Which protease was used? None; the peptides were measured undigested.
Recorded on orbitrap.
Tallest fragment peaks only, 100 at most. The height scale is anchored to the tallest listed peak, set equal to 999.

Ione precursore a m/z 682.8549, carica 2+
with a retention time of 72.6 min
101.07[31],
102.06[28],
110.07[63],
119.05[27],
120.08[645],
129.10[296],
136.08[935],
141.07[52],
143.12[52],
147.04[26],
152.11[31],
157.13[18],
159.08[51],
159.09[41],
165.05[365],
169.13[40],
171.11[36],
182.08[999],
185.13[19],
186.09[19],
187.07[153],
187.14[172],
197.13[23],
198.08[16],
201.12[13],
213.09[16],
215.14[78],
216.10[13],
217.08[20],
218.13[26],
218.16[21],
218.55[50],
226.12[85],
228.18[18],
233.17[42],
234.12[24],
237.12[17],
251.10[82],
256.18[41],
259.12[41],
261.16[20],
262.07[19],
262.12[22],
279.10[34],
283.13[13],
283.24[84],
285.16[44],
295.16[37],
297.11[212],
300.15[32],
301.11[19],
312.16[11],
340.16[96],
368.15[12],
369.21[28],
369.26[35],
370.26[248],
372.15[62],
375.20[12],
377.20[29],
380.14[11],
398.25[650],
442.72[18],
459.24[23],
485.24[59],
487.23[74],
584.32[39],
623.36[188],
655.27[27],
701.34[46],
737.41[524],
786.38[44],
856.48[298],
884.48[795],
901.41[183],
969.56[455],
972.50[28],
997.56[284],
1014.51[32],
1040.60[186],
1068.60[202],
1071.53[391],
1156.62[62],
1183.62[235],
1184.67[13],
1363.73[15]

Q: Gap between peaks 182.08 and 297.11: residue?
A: Between the peaks lies a gap of 115.03, matching aspartate (D), for which the residue mass is 115.03.

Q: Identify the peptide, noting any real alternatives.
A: RQIPQNFIADY [near certain, 99%]

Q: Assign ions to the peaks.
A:
* 182.08 = y1
* 136.08 = Imm-Y
* 884.48 = b7
* 398.25 = b3
* 120.08 = Imm-F
* 737.41 = b6
* 969.56 = a8
* 856.48 = a7
* 997.56 = b8
* 370.26 = a3
* 1183.62 = b10
* 297.11 = y2
* 1068.60 = b9
* 623.36 = b5
* 1040.60 = a9
* 187.07 = int. AD
* 340.16 = int. PQN
* 226.12 = int. PQ
* 487.23 = int. PQNF
* 159.08 = int. AD-CO
* 285.16 = b2
* 233.17 = int. FI-CO
* 279.10 = y2-H2O
* 300.15 = int. IAD
* 101.07 = Imm-Q
* 369.21 = b6++
* 234.12 = int. NF-CO
* 262.12 = int. NF
* 261.16 = int. FI
* 185.13 = int. IA
* 157.13 = int. IA-CO
* 368.15 = y3